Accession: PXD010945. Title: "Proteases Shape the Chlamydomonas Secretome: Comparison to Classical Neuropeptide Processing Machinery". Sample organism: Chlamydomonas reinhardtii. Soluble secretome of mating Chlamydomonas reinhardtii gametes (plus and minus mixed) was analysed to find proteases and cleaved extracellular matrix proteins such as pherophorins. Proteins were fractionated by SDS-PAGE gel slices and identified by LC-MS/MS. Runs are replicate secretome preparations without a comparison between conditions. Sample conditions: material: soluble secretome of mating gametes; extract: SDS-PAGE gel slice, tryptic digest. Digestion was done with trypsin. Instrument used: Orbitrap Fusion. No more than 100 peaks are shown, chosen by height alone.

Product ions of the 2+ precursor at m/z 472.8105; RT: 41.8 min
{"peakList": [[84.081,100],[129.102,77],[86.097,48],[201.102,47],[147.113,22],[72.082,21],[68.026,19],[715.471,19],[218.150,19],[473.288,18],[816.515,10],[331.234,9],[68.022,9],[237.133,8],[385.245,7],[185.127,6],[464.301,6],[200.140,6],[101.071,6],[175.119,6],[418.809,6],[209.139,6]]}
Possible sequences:
- KTTALVIAK	almost certain, 99%
Molecular formula: C43H81N11O12
Monoisotopic mass: 943.6066 Da
Explained intensity: 73%
Bonds covered: 5 of 8
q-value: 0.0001
Residues whose order the peaks leave open: T3-V6
Peak identities: V immonium 72.082, K-17 immonium 84.081, L/I immonium 86.097, y(1)-18 129.102, y(1) 147.113, y(2)-18 200.140, y(2) 218.150, y(3) 331.234, int TALV 385.245, p-17^2 464.301, y(7) 715.471, y(8) 816.515